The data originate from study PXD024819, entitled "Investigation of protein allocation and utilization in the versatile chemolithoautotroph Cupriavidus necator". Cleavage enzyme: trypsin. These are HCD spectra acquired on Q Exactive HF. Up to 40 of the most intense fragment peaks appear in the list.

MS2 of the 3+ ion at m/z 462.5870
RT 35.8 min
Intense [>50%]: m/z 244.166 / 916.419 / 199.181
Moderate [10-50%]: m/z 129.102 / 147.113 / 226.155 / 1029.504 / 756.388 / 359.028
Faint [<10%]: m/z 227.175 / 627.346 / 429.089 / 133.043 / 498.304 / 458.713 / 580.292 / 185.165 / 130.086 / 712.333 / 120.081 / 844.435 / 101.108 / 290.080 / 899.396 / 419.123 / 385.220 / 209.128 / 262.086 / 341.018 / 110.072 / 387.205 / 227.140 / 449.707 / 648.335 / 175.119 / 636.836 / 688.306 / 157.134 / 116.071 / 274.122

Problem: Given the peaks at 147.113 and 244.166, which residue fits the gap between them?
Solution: The spacing comes out at 97.053. That corresponds to proline (P), residue mass 97.053.

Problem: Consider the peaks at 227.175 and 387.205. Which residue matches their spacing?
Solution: The match is cysteine (C) with carbamidomethylation: gap 160.030, residue mass 160.031.

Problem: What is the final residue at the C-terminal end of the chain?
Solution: Lysine [K].

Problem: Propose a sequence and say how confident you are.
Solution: LIC(cam)EELRLDPK
Certainty: 99%
Also possible: -

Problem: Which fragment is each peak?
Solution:
Imm-K: 101.108
y1-H2O: 129.102
y1-NH3: 130.086
Imm-C(cam): 133.043
y1: 147.113
a2: 199.181
y2-H2O: 226.155
y2-NH3: 227.140
b2: 227.175
y2: 244.166
int C(cam)E-CO: 262.086
int IC(cam): 274.122
int C(cam)E: 290.080
int RLD: 385.220
b3: 387.205
int C(cam)EE: 419.123
int LRLD: 498.304
y9(2+): 580.292
y10(2+): 636.836

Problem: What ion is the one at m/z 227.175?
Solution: Peak at m/z 227.175, assigned b2: the first 2 residues (LI), charge 1+.

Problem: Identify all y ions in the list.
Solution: y1, y2, y9 and y10.

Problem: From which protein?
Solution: CTP synthase (pyrG, Q0KCE5), residues 263 to 273.

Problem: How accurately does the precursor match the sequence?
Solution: The calculated m/z comes out at 462.5868, for an error of +0.5 ppm.